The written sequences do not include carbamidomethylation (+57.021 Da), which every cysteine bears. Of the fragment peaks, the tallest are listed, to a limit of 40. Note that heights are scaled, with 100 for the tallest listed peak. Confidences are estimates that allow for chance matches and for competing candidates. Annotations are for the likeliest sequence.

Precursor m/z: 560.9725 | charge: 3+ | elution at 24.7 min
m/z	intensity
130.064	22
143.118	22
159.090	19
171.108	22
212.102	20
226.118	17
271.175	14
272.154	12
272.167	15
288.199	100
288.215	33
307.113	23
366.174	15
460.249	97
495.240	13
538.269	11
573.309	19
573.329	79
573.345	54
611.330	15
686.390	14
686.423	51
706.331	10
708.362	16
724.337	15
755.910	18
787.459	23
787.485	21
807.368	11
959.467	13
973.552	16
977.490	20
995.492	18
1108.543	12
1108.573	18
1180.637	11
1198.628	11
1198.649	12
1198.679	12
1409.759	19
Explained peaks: 143.118 = a2, 159.090 = W immonium, 171.108 = b2, 212.102 = internal PN, 226.118 = internal PGA, 271.175 = y2-NH3, 272.154 = b3, 288.199 = y2, 366.174 = internal PNPG, 460.249 = y4, 573.329 = y5, 686.423 = y6, 708.362 = b8, 755.910 = y14++, 787.459 = y7, 973.552 = y8, 977.490 = b10-H2O, 995.492 = b10, 1108.573 = b11, 1180.637 = y11-H2O, 1198.649 = y11, 1409.759 = y13
Peptide candidates:
* AVTPNPGAWTLIGDLR (prob. 0.99)
Elemental formula: C76H121N21O22; Calculated mass: 1679.8995 Da; Precursor error: -2.3 ppm; Explained intensity: 67%; Bond coverage: 9 of 15; Order not shown by the fragments: A1-V2, P4-N5, P6-A8, G13-D14, L15-R16

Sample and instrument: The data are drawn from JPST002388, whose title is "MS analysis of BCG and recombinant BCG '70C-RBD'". Conditions of this sample: organism: Mycobacterium bovis BCG; medium: Sauton medium; extract: SDS-PAGE gel band, in-gel trypsin digest. Digestion protease: trypsin. The experiment used TripleTOF 5600 as its mass spectrometer.